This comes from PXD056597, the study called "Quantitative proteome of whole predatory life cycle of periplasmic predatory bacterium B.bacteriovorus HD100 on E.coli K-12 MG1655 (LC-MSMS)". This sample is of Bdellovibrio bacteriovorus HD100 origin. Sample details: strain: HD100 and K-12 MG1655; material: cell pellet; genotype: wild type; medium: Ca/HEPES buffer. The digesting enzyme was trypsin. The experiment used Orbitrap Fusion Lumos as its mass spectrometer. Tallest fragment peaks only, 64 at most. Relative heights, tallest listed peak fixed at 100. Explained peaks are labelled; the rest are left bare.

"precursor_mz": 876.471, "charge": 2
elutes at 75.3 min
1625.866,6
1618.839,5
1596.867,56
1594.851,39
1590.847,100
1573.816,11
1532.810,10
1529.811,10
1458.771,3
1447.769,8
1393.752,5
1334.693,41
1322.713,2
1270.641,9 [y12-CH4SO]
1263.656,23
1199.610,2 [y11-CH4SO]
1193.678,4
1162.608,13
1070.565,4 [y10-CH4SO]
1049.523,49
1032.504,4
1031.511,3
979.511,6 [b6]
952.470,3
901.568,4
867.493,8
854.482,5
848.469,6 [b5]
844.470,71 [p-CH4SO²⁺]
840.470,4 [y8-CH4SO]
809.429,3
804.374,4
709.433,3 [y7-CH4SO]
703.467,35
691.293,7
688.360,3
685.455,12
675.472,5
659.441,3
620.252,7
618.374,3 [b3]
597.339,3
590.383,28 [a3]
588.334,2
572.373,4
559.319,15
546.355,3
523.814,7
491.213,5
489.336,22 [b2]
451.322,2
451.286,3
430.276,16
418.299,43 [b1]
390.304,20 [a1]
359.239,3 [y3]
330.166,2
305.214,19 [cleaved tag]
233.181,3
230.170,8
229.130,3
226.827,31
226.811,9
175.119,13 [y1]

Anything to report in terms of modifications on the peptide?
Yes. Reportable: a TMTpro tag on the N-terminus and oxidation on M10.

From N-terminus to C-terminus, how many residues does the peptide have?
It has 13 residues.

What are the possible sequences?
1) [+304.2071]-IAETEMPGLM[+15.9949]ALR, probability 95%
Probably co-isolated: [+304.2071]-LATLPTYEEAIAR [z=2] - 430.276 -> y4 | 559.319 -> y5 | 688.360 -> y6 | 703.467 -> b4 | 901.568 -> b6 | 952.470 -> y8 | 1049.523 -> y9 | 1162.608 -> y10 | 1193.678 -> b8 | 1263.656 -> y11 | 1322.713 -> b9 | 1334.693 -> y12 | 1393.752 -> b10